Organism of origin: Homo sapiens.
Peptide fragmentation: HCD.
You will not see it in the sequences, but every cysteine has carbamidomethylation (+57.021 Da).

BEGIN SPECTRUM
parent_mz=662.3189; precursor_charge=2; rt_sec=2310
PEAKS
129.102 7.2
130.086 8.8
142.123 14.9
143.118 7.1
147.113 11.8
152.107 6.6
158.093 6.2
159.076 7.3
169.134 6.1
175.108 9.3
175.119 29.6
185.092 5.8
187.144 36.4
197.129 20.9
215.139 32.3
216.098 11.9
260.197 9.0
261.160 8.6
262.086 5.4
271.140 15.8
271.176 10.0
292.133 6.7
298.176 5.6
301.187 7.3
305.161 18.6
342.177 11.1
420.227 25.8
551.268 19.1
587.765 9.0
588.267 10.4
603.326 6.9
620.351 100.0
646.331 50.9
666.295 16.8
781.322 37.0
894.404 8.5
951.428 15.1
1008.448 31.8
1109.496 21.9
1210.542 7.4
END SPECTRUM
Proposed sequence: LTTGGIDDMCLK
Match confidence: confident, 99%
Elemental formula: C54H94N14O20S2
Monoisotopic mass: 1322.6210 Da
Precursor mass error: +1.7 ppm
Explained intensity: 49%
Cleavages seen: 11 of 11
Organism: Homo sapiens
Stretches of unproven order: none
Fragment ions:
- 129.102: y1-H2O
- 130.086: y1-NH3
- 147.113: y1
- 159.076: TG internal
- 187.144: a2
- 197.129: b2-H2O
- 215.139: b2
- 216.098: TGG internal
- 260.197: y2
- 298.176: b3-H2O
- 420.227: y3
- 551.268: y4
- 666.295: y5
- 781.322: y6
- 894.404: y7
- 951.428: y8
- 1008.448: y9
- 1109.496: y10
- 1210.542: y11